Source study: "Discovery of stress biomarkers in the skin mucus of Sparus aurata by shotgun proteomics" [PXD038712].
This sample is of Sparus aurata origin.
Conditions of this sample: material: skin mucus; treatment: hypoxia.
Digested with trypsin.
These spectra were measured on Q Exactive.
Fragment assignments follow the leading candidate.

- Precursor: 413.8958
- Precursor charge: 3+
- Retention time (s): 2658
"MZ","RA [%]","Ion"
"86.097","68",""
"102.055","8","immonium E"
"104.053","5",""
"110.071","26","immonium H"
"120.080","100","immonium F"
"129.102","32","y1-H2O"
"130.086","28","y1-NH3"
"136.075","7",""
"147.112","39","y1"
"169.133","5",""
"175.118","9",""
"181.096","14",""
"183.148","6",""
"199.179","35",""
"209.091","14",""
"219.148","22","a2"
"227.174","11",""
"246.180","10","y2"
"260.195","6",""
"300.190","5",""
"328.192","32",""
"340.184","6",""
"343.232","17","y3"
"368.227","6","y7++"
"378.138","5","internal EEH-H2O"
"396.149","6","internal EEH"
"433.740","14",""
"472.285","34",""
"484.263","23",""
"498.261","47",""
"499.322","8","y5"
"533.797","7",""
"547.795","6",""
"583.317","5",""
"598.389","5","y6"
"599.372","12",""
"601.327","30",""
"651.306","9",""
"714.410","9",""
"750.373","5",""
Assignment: FVEEHVGVPVK
Est. probability: 99%
Also possible: none close
Modifications: none | Chemical formula: C58H90N14O16 | Calculated mass: 1238.6659 Da | Precursor error: -0.3 ppm | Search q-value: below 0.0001 | Source protein: Adenylosuccinate synthetase isozyme 2 (ADSS2, A0A671YIF1) | Protein positions: 478-488 | Neutral mass: 1238.666 Da